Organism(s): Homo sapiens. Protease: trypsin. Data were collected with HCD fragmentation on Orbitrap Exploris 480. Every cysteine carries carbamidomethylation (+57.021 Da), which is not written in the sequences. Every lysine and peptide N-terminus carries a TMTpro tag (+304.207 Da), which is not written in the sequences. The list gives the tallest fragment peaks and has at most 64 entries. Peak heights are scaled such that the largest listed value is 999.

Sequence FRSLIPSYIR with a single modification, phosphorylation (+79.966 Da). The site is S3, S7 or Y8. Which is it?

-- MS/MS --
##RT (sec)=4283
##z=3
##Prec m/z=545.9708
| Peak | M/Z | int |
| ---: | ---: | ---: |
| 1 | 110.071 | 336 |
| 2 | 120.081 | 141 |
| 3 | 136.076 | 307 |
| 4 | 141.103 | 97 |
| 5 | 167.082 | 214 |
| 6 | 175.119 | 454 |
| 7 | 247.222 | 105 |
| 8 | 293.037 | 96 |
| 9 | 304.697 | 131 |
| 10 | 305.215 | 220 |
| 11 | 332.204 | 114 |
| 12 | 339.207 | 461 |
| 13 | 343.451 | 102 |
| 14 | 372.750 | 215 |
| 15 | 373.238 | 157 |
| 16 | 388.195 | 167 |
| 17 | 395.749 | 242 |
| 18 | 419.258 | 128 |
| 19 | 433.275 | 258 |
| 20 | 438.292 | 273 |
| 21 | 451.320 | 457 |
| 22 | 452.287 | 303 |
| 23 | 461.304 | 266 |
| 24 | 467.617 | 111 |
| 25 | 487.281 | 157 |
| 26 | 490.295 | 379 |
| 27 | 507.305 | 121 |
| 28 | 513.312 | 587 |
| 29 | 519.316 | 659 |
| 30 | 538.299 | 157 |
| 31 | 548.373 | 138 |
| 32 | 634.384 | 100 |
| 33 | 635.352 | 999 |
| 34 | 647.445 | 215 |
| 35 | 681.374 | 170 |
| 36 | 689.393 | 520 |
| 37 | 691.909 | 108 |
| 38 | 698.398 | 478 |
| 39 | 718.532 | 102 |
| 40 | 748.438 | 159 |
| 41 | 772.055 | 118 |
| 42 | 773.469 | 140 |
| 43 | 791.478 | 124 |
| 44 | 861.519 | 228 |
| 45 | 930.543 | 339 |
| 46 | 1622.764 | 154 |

The modification sits at S3, so the peptide is FRS[Phospho]LIPSYIR. Judged by b3^2 at 388.195, y5 at 635.352 and y7 at 861.519, the fit is to S3 and not to S7. b3^2 at 388.195, y5 at 635.352 and y7 at 861.519 can be explained by S3 but not by Y8.

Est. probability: 0.99
Peak labels: {"y5": 635.352, "prec-H3PO4^3": 513.312, "b3-H3PO4^2": 339.207, "y1": 175.119, "y8-H3PO4": 930.543, "imm. Y": 136.076, "b1": 452.287, "b4-H3PO4^2": 395.749, "y7": 861.519, "intact tag": 305.215, "b3^2": 388.195, "y6": 748.438, "y4": 538.299, "imm. F": 120.081, "b2^2": 304.697}